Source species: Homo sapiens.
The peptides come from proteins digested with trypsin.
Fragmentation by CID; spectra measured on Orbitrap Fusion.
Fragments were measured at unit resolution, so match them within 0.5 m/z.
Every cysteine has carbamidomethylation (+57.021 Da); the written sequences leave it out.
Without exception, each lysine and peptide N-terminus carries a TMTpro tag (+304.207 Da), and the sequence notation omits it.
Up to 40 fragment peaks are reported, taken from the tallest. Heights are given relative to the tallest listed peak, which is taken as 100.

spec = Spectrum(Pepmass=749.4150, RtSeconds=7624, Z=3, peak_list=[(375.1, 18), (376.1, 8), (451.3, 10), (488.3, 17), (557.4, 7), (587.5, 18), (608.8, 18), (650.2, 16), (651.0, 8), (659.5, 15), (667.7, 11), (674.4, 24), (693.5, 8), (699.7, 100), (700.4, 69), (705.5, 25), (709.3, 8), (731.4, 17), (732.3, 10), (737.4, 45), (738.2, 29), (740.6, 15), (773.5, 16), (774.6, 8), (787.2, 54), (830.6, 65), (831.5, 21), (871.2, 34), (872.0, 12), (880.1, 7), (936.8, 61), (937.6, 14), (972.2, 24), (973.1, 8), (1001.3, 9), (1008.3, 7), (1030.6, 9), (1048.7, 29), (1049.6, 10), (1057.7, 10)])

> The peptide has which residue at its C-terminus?
That is arginine (R).

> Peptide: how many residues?
Residues: 19.

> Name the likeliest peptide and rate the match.
AAEEPVSEVTVGVSVLAER
Confidence in the match: 99%
Runners-up: nothing close

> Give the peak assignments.
y3	375.1
y4	488.3
y5	587.5
b9^2	608.8
b10^2	659.5
y6	674.4
b4	705.5
b11^2	709.3
b12^2	737.4
y7	773.5
y7 isotope	774.6
b13^2	787.2
y8 or b14^2	830.6
b15-H2O^2	871.2
b15^2	880.1
b16^2	936.8
b17^2	972.2
y10	1030.6

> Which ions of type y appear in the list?
y3, y4, y5, y6, y7 and y10.

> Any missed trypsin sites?
None were missed.